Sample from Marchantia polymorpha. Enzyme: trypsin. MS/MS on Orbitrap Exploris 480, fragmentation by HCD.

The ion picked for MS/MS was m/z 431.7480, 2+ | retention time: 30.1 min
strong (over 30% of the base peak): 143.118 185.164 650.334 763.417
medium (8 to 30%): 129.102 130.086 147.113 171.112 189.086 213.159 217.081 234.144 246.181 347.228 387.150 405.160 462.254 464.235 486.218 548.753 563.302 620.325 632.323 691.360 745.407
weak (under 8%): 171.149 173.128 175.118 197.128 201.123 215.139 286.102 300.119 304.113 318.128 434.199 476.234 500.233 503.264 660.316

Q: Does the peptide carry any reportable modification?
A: No modification to report.

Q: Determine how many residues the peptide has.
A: Residue count: 8.

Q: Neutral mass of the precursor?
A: The calculation (m/z − 1.00728) × 2 returns 861.481 Da.

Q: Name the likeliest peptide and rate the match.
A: {"VLSTDTVK": "99%"}

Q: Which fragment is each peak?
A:
- 129.102: y1-H2O
- 130.086: y1-NH3
- 147.113: y1
- 173.128: int LS-CO
- 185.164: a2
- 189.086: int ST
- 201.123: int LS
- 213.159: b2
- 217.081: int TD
- 246.181: y2
- 286.102: int STD-H2O
- 300.119: int TDT-H2O
- 304.113: int STD
- 318.128: int TDT
- 347.228: y3
- 405.160: int STDT
- 462.254: y4
- 563.302: y5
- 632.323: y6-H2O
- 650.334: y6
- 745.407: y7-H2O
- 763.417: y7

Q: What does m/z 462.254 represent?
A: The signal at m/z 462.254 corresponds to y4, namely the last 4 residues (DTVK), charge 1+.